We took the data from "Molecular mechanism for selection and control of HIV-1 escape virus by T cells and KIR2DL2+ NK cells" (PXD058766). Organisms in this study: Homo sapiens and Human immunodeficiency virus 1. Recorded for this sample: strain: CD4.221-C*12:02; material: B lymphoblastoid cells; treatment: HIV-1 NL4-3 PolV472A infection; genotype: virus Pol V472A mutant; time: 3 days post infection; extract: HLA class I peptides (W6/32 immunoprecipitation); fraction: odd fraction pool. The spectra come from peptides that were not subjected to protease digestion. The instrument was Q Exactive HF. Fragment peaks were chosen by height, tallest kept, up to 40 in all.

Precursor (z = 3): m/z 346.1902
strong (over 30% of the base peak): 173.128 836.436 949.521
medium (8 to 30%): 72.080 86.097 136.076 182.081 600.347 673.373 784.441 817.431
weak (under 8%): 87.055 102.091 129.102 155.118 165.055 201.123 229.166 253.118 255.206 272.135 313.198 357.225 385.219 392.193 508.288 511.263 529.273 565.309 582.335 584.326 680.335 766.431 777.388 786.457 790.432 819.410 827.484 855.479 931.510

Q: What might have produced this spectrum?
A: SIRDGVRAY
Est. probability: 99%

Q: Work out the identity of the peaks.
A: {"y1": 182.081, "y2": 253.118, "y4": 508.288, "y5": 565.309, "y6": 680.335, "y7": 836.436, "y8": 949.521, "b2": 201.123, "b3": 357.225, "b5": 529.273, "b7": 784.441, "b8": 855.479, "y3-NH3": 392.193, "y7-NH3": 819.410, "y8-H2O": 931.510, "b5-H2O": 511.263, "b7-H2O": 766.431, "a2": 173.128, "a8": 827.484, "int. RD": 272.135, "int. GVR": 313.198, "int. IRD": 385.219, "imm(V)": 72.080, "imm(L/I)": 86.097, "imm(Y)": 136.076}

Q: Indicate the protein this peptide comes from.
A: Quinone oxidoreductase-like protein 1 (CRYZL1, O95825, Homo sapiens), residues 125 to 133.

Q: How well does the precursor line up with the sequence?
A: Against the calculated m/z of 346.1893, the error is +2.5 ppm.

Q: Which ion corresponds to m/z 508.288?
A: m/z 508.288 is y4: the last 4 residues (VRAY), charge 1+.

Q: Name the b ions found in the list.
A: b2, b3, b5, b7 and b8.